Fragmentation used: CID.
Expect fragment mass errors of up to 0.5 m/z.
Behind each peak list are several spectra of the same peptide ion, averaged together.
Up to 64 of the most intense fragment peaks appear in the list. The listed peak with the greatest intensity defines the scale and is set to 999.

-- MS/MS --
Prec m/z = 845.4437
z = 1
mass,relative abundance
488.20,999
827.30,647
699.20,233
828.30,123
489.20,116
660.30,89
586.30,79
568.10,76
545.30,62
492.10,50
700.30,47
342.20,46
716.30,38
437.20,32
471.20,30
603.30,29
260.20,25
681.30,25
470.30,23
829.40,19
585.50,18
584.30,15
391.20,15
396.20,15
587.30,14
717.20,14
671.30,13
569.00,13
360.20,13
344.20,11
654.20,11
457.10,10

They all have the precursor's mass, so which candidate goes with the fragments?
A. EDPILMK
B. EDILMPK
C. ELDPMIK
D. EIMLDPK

The answer is C, ELDPMIK.

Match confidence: 0.99
Peak assignments:
488.20 → y4
827.30 → precursor-H2O
699.20 → b6
489.20 → y4 13C
700.30 → b6 13C
437.20 → b4-H2O
603.30 → y5
681.30 → b6-H2O